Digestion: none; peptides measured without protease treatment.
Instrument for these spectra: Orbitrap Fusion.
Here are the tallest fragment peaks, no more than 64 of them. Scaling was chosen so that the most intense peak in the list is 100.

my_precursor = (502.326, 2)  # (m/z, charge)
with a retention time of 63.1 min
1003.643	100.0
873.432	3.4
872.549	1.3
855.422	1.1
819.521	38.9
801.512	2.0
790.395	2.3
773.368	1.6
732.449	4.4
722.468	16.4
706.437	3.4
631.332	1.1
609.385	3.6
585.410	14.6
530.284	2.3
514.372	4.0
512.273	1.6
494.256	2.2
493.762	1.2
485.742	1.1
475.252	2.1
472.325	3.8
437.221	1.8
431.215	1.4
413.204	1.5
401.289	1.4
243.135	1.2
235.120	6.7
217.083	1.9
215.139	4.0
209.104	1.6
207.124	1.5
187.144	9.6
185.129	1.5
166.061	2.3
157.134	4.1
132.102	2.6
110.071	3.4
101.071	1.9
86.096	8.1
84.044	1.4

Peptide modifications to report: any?
No.

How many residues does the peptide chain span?
9 residues in total.

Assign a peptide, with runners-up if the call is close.
ALPHAILRL
Assignment confidence: 99%
Not ruled out: n/a

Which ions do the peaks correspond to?
86.096 imm. L/I
110.071 imm. H
132.102 y1
157.134 a2
185.129 b2
401.289 y3
514.372 y4
585.410 y5
722.468 y6
819.521 y7
872.549 b8
1003.643 p
Likely interfering peptide: TLSEVTNQL [z=2] - b2 215.139, b4 431.215, y4 475.252, b5 530.284, b6 631.332, y7 790.395, b8 873.432